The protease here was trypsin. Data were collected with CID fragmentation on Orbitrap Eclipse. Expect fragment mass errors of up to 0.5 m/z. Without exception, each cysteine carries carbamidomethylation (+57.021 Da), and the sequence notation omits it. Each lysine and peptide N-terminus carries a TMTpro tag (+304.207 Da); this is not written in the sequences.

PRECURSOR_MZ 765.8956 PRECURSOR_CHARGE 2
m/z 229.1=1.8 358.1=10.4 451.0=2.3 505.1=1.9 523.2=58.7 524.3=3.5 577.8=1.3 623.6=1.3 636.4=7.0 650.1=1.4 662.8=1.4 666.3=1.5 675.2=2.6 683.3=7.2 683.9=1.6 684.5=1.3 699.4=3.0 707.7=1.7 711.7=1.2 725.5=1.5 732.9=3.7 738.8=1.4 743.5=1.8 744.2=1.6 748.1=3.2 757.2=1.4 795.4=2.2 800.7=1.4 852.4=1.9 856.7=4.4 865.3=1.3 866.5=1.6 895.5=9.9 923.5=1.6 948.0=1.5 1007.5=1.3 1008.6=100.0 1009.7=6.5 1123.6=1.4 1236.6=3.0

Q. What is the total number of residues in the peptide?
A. It has 11 residues.

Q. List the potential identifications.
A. AFDSGIIPMEF 0.95

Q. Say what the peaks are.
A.
523.2,y4
636.4,y5
895.5,b6
1236.6,b9
1008.6,y9 or b7
524.3,y4 13C

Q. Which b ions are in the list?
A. b6 and b9.

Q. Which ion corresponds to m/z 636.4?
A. The peak at m/z 636.4 is y5: the last 5 residues (IPMEF), charge 1+.